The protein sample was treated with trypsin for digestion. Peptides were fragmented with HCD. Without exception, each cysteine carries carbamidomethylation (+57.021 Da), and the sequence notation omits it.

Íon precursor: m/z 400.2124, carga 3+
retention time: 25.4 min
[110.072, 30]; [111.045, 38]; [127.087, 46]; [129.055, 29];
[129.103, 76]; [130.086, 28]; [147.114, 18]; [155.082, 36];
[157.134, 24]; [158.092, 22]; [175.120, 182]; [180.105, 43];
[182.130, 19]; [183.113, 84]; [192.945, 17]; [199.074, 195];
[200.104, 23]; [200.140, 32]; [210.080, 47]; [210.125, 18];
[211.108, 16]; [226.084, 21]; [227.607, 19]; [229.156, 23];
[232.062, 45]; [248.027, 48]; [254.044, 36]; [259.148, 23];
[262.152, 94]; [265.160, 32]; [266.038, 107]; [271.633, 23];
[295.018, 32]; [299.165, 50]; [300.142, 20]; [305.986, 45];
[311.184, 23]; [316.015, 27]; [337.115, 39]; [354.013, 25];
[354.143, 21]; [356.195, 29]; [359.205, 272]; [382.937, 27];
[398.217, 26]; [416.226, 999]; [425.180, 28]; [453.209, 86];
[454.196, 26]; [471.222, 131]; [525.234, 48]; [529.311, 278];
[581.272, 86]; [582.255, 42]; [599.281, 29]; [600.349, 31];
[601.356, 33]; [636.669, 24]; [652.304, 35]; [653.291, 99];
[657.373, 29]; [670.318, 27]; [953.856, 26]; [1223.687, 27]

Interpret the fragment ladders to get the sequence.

The precursor is at m/z 400.2124, its charge is 3+, and its neutral mass is 1197.615 Da.

y series | from C-terminus | start H2O + H+ (19.018):
y1 175.120: +156.102 = R
y2 262.152: +87.032 = S
y3 359.205: +97.053 = P
y4 416.226: +57.021 = G
y5 529.311: +113.085 = L/I
y6 600.349: +71.038 = A
y7 657.373: +57.024 = G
Delta (MH+ - last y): 541.25 = a gap, left open

b series | from N-terminus | start H+ (1.007):
b 471.222: +470.215 = a gap, left open
b 599.281: +128.059 = perhaps Q, or A + G (order unknown)
b 670.318: +71.037 = A

Joining the ladders at b 471.222 and y 657.373: 71.03 = A

Partial sequence: [470.215]AGALGPSR. Any L could be I.

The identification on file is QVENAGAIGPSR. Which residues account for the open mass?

QVEN weighs 470.213, for the gap of 470.215.
Peptide mass: 1197.610 Da (calculated).

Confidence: 0.99
Interpreted peaks: 127.09 (internal GP-CO), 155.08 (internal GP), 158.09 (y1-NH3), 175.12 (y1), 180.11 (y3^2+), 200.10 (y4-NH3^2+), 200.14 (a2), 210.13 (b2-H2O), 211.11 (b2-NH3), 262.15 (y2), 265.16 (y5^2+), 356.20 (y8-NH3^2+), 359.21 (y3), 398.22 (y4-H2O), 416.23 (y4), 453.21 (b4-H2O), 454.20 (b4-NH3), 471.22 (b4), 525.23 (b5-NH3), 529.31 (y5), 581.27 (b6-H2O), 582.26 (b6-NH3), 599.28 (b6), 600.35 (y6), 652.30 (b7-H2O), 653.29 (b7-NH3), 657.37 (y7), 670.32 (b7)